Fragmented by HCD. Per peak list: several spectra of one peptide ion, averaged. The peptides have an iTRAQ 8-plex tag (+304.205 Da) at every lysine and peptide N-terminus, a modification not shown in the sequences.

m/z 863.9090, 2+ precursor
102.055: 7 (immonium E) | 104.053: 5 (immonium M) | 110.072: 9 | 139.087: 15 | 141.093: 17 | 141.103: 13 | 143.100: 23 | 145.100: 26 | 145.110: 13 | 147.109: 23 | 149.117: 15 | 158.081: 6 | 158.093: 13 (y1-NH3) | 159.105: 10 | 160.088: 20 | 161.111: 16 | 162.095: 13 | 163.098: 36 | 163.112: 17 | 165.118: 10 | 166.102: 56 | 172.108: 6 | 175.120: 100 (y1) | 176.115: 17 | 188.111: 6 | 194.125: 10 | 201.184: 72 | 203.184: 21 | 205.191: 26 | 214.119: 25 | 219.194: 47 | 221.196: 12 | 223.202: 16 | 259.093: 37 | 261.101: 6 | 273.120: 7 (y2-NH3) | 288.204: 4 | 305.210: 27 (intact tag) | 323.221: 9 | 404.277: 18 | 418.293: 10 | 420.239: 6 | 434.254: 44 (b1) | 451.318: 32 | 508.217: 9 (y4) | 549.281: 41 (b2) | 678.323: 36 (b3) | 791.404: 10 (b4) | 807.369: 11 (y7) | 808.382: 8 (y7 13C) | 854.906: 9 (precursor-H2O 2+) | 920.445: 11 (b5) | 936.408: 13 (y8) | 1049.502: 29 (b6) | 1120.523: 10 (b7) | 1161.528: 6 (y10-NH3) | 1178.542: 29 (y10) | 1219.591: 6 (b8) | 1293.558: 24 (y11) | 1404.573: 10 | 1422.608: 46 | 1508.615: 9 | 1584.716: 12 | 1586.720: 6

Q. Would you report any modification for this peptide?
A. Yes, record deamidation on N2.

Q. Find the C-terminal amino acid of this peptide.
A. Arginine (R).

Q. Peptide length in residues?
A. 12 residues long.

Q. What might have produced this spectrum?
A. EN(deam)ELEEAVMSDR
Estimated confidence: 0.99
Alternative assignments: none found

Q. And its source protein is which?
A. Translation initiation factor IF-2 (infB, P0A705), residues 370 to 381.